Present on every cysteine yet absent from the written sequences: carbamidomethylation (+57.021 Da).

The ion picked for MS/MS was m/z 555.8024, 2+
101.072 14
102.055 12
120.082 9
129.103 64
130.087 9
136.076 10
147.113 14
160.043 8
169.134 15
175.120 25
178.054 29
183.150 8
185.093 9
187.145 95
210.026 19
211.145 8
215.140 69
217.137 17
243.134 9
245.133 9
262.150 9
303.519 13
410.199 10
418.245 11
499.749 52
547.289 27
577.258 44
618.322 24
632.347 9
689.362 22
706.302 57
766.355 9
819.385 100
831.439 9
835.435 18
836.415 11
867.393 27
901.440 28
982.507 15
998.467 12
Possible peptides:
1. KFAEFAAQAK: good
Mass error: +3.0 ppm
Matched intensity: 21%
Cleavages seen: 3 of 9
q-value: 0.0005
From protein: VWA domain-containing protein (KB449_22280, A0ABT6TLJ3)
Precursor neutral mass: 1109.590 Da
Assigned peaks:
* 101.072 = Imm-Q
* 102.055 = Imm-E
* 120.082 = Imm-F
* 129.103 = y1-18
* 130.087 = y1-17
* 147.113 = y1
* 547.289 = parent-17^2
* 618.322 = y6-17
* 835.435 = y8
* 982.507 = y9

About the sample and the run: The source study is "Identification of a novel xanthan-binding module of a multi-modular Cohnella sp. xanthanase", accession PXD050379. Sample from Cohnella sp. Culture supernatants in LDS buffer, short NuPAGE run, in-gel trypsin digestion; nanoLC C18 110 min gradient on Q Exactive HF-X, positive DDA HCD; MaxQuant LFQ. The sample: strain: 56 VKM B-36720; genome: JAZDQE000000000; material: culture supernatant (secretome); extract: in-gel tryptic digest. Proteins were proteolysed with trypsin. The technique used to fragment the peptides was HCD.